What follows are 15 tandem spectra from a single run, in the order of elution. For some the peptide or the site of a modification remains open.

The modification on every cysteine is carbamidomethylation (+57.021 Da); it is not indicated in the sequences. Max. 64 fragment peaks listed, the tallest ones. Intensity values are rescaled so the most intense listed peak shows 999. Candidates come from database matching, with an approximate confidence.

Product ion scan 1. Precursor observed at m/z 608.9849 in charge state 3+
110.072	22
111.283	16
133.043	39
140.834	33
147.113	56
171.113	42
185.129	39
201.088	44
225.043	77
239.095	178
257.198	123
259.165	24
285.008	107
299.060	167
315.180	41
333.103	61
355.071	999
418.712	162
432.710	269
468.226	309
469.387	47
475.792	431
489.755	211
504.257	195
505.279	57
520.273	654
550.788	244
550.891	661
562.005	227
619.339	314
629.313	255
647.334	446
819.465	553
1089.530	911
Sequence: LAERPHCAATVVASASGK 90%
Modifications: only the fixed ones
Formula: C76H129N25O25S
Precursor error: +0.9 ppm
Bond coverage: 7 of 17
Observed mass: 1823.933 Da
Peak labels: y_1 (147.11) | y_6 (520.27) | y_7 (619.34) | y_9 (819.47) | b_2 (185.13) | b_7^2 (432.71) | b_8^2 (468.23) | b_10-H2O (1089.53) | Imm-H (110.07) | Imm-C(cam) (133.04)

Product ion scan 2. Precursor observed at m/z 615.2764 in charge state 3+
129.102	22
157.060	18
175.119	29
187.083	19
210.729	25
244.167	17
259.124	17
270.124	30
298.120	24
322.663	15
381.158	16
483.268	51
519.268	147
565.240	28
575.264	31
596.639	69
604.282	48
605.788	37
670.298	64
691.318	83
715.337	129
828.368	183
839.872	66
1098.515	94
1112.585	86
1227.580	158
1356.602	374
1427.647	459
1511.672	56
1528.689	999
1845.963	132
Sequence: EWTAEENRHGDVMNR 99%
Modifications: none
Formula: C75H114N26O27S
Precursor error: +0.3 ppm
Bond coverage: 9 of 14
Observed mass: 1842.807 Da
Peak labels: y_1 (175.12) | y_4 (519.27) | y_6 (691.32) | y_7 (828.37) | y_9 (1098.52) | y_10 (1227.58) | y_11 (1356.60) | y_12 (1427.65) | y_13 (1528.69) | y_11-NH3^2 (670.30) | y_13-NH3 (1511.67) | b_2-H2O (298.12)

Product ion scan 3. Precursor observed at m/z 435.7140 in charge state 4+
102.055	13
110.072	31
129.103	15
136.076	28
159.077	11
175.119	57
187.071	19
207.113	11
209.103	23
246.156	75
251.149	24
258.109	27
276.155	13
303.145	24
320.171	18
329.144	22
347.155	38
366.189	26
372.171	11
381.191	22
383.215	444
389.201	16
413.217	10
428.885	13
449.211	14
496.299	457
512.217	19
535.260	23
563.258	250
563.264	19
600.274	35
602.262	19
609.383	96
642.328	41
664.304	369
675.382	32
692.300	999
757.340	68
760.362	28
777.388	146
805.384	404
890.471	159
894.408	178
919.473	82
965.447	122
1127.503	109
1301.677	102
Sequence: VAGEALAYAHDTQHEK 90%
Modifications: none
Formula: C75H114N22O26
Precursor error: -0.3 ppm
Bond coverage: 7 of 15
Observed mass: 1738.827 Da
Peak labels: y_2 (276.16) | y_3 (413.22) | y_3^2 (207.11) | y_5 (642.33) | y_6 (757.34) | y_7 (894.41) | y_8 (965.45) | y_10^2 (600.27) | y_1-H2O (129.10) | Imm-E (102.06) | Imm-H (110.07) | Imm-Y (136.08)
Another precursor seems to contribute: YRENELLHAR, 3+, precursor 434.23. Ions: y_1 (175.12) | y_2 (246.16) | b_2 (320.17) | y_3 (383.22) | y_4 (496.30) | b_4 (563.26) | y_5 (609.38) | b_5 (692.30) | b_6 (805.38)

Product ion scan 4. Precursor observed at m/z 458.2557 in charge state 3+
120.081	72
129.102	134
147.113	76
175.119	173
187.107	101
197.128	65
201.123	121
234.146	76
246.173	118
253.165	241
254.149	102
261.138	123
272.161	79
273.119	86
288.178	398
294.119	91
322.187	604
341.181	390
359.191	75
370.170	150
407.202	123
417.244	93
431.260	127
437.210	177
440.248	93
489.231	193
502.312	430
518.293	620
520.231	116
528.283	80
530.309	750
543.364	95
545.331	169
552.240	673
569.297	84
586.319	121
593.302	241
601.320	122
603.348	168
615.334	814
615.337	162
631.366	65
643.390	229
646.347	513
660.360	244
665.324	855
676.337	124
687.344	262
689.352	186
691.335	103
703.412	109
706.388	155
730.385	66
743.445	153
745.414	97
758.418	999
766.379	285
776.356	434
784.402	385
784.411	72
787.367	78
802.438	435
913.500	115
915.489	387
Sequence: LRPYLDPSGQVK 98%
Modifications: none
Formula: C62H101N17O18
Precursor error: -4.2 ppm
Bond coverage: 6 of 11
Observed mass: 1371.745 Da
Peak labels: y_1 (147.11) | y_4 (431.26) | y_5 (518.29) | y_6 (615.34) | b_4 (530.31) | b_5 (643.39) | b_6 (758.42) | y_1-H2O (129.10) | b_2-NH3 (253.17) | b_3-H2O^2 (175.12) | a_4 (502.31) | int SGQ (273.12) | int PSGQ (370.17) | int PYLD (489.23)

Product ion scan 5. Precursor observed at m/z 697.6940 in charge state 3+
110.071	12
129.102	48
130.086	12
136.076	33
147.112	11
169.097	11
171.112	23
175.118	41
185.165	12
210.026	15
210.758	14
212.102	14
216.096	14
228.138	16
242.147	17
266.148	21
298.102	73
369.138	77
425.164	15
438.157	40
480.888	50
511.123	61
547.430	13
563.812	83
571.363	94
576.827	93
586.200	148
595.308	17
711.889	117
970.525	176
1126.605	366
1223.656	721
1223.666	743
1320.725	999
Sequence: (-17.03)-QGEASTITPPPSNEKPTVVR 90%
Modifications: cyclisation to pyroglutamate on the N-terminus
Formula: C90H147N25O32
Precursor error: -2.0 ppm
Bond coverage: 6 of 19
Observed mass: 2090.060 Da
Peak labels: y_1 (175.12) | y_10 (1126.61) | y_10^2 (563.81) | y_11 (1223.67) | y_12 (1320.73) | b_3 (298.10) | b_4 (369.14) | b_5-H2O (438.16)

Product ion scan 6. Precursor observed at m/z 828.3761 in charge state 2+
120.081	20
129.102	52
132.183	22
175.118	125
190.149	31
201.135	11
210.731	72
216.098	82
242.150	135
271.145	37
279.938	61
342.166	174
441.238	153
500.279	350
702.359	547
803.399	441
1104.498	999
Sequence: AGLM(+15.99)YADDTPVEAMR 90%
Modifications: oxidation on M4
Formula: C69H110N18O25S2
Precursor error: +2.7 ppm
Bond coverage: 5 of 14
Observed mass: 1654.738 Da
Peak labels: y_1 (175.12) | y_6 (702.36) | y_7 (803.40) | y_10 (1104.50) | b_3 (242.15)

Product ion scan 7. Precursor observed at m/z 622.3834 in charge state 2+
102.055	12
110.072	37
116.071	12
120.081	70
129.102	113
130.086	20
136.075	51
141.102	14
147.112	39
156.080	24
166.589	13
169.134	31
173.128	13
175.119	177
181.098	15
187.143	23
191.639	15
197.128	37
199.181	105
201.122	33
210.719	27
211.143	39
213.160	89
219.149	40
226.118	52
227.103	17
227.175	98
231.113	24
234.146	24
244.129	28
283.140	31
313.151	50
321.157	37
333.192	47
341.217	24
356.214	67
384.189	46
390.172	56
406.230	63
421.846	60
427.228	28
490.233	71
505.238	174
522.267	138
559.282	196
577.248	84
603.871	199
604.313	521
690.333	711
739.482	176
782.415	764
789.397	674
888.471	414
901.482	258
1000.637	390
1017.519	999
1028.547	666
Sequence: DKGLLLVVTASK 90%
Modifications: none
Formula: C56H102N14O17
Precursor error: -2.0 ppm
Bond coverage: 5 of 11
Observed mass: 1242.752 Da
Peak labels: y_1 (147.11) | y_2 (234.15) | y_4 (406.23) | y_10 (1000.64) | b_2 (244.13) | b_7 (739.48) | y_1-H2O (129.10) | y_1-NH3 (130.09) | b_2-H2O (226.12) | b_2-NH3 (227.10) | b_3-H2O (283.14)
Another precursor seems to contribute: LLEVVLQNCR, 2+, precursor 622.34. Ions: y_1 (175.12) | b_2 (227.18) | y_4 (577.25) | y_5 (690.33) | y_7 (888.47) | y_8 (1017.52)

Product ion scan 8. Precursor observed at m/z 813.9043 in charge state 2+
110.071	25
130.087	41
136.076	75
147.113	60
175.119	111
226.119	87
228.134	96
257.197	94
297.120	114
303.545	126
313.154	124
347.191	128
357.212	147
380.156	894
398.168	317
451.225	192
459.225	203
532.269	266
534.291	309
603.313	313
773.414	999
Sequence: (-17.03)-QANTVEDIGLAGQEAK 90%
Modifications: cyclisation to pyroglutamate on the N-terminus
Formula: C68H111N19O27
Precursor error: +2.7 ppm
Bond coverage: 7 of 15
Observed mass: 1625.794 Da
Peak labels: y_1 (147.11) | y_3 (347.19) | y_5 (532.27) | y_6 (603.31) | y_8 (773.41) | b_3 (297.12) | b_4 (398.17) | y_1-NH3 (130.09) | b_4-H2O (380.16)

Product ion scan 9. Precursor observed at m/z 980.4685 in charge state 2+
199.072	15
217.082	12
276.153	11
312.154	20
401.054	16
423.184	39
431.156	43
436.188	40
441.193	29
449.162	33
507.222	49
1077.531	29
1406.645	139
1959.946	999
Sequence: (-17.03)-QLSELEAEDRLSVACEK 90%
Modifications: cyclisation to pyroglutamate on the N-terminus
Formula: C81H134N22O32S
Precursor error: -1.6 ppm
Bond coverage: 7 of 16
Observed mass: 1958.922 Da
Peak labels: y_2 (276.15) | y_3 (436.19) | y_4 (507.22) | y_9 (1077.53) | y_12 (1406.65) | b_3 (312.15) | b_4 (441.19) | b_4-H2O (423.18)

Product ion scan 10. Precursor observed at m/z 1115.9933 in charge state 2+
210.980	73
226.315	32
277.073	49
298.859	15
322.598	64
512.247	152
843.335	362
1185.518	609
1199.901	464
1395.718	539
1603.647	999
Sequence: LAESDIGCSLAEAAESDSYSR 60%
Observed mass: 2229.972 Da
Peak labels: y_4 (512.25) | y_7 (843.34) | y_11 (1185.52)

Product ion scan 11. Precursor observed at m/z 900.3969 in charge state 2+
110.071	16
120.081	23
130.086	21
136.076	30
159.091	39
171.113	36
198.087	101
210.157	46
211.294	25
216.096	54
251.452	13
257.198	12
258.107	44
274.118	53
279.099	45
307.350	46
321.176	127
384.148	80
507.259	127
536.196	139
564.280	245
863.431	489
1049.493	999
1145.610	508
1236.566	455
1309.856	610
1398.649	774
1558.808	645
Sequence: GSAADYDAWGLEGWSSK 90%
Modifications: none
Formula: C80H110N20O28
Precursor error: -0.3 ppm
Bond coverage: 7 of 16
Observed mass: 1798.779 Da
Peak labels: y_3 (321.18) | y_4 (507.26) | y_5 (564.28) | y_8 (863.43) | y_9 (1049.49) | y_12 (1398.65) | b_3 (216.10) | y_1-NH3 (130.09) | b_3-H2O (198.09) | b_5-H2O (384.15) | int GL (171.11) | int AAD (258.11) | int WS (274.12) | int DY (279.10) | Imm-Y (136.08) | Imm-W (159.09)

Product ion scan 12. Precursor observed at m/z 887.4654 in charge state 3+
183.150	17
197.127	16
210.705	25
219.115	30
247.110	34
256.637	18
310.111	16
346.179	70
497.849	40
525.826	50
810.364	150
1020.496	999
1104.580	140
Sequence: M(+15.99)VVSNLGAKPLCIQIPIGSEDQFK 60%
Observed mass: 2659.374 Da
Peak labels: y_7 (810.36) | y_9 (1020.50) | b_2 (247.11) | b_3 (346.18) | a_2 (219.12)

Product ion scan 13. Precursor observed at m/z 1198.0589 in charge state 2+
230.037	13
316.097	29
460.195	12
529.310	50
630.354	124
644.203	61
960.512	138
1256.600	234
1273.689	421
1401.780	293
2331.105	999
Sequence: (-17.03)-QGM(+15.99)SDEEAFKQSVESITGPISR 60%
Observed mass: 2394.103 Da
Peak labels: y_5 (529.31) | y_6 (630.35) | y_12 (1273.69) | y_13 (1401.78) | b_3 (316.10)

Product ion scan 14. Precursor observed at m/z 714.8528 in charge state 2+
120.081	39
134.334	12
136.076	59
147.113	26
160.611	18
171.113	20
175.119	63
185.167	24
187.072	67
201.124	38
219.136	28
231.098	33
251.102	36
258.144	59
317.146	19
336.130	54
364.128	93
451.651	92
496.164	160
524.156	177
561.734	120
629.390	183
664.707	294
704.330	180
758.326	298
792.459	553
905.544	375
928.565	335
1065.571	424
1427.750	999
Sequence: (-17.03)-QDHCLYDLLIR 99%
Modifications: cyclisation to pyroglutamate on the N-terminus
Formula: C63H97N17O19S
Precursor error: +3.0 ppm
Bond coverage: 5 of 10
Observed mass: 1427.691 Da
Peak labels: y_1 (175.12) | y_5 (629.39) | y_6 (792.46) | y_7 (905.54) | y_8 (1065.57) | b_3 (364.13) | b_4 (524.16) | a_3 (336.13) | a_4 (496.16) | Imm-Y (136.08)

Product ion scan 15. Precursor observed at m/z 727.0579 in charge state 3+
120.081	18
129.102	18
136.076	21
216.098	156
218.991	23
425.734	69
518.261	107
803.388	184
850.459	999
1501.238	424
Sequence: TNVPSVYAIGDLVPGPMLAHK 60%
Observed mass: 2178.152 Da
Peak labels: y_8 (850.46) | y_8^2 (425.73) | b_2 (216.10) | y_1-H2O (129.10) | int PSVYA (518.26) | Imm-Y (136.08)

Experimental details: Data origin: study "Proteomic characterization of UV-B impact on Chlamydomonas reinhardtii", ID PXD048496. Species of origin: Chlamydomonas reinhardtii. The study examines how UV-B exposure changes the proteome of the green alga Chlamydomonas reinhardtii, with attention to photoprotection and light-harvesting complex proteins. Cells were exposed to UV-B or kept under a UV-B-blocking filter, both under dim white light, for 16 h, in three biological replicates each. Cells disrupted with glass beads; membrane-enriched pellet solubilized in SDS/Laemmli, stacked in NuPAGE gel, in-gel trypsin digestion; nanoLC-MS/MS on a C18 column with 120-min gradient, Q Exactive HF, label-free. Conditions of this sample: material: cells, membrane-enriched pellet; treatment: UV-B; time: 16 h; medium: High Salt Medium. The proteins underwent trypsin digestion. What were the spectra measured on? Q Exactive HF.